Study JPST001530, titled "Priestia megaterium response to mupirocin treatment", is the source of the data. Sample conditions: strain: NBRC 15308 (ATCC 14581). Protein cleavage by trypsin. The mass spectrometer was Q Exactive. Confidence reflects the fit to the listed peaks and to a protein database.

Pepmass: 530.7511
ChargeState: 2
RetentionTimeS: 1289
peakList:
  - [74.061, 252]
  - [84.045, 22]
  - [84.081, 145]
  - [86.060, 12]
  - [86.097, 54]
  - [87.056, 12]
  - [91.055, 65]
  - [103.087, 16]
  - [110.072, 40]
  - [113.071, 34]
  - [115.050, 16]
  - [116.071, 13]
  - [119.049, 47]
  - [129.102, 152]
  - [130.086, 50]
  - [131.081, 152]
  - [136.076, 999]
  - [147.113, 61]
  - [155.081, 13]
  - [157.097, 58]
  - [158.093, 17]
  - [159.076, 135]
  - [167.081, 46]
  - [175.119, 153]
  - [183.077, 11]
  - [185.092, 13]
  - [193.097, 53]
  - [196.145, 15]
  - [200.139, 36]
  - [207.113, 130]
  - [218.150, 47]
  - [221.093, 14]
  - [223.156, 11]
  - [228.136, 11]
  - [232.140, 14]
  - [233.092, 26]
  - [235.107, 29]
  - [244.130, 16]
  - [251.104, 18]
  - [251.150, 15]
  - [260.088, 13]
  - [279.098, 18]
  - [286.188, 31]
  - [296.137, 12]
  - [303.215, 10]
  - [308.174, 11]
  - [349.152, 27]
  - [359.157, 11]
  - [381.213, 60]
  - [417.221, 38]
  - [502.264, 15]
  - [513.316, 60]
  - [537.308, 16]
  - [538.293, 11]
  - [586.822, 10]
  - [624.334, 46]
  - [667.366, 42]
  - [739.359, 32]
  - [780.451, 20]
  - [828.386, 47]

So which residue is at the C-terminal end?
Lysine, K.

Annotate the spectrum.
a1 74.061 | imm. K-17 84.081 | y1-18 129.102 | y1-17 130.086 | a2 131.081 | imm. Y 136.076 | y1 147.113 | GV internal 157.097 | b2 159.076 | GY-28 internal 193.097 | y2-18 200.139 | YA-28 internal 207.113 | y2 218.150 | GY internal 221.093 | YA internal 235.107 | SGV internal 244.130 | YD-28 internal 251.104 | DSG internal 260.088 | YD internal 279.098 | DSGV internal 359.157 | y3 381.213 | y5 537.308 | y6 624.334 | y7 739.359

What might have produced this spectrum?
TGYDSGVYAK - 0.99

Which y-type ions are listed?
y1, y2, y3, y5, y6 and y7.

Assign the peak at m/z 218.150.
The peak at m/z 218.150 is assigned to y2, which represents the last 2 residues (AK), charge 1+.

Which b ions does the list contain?
b2.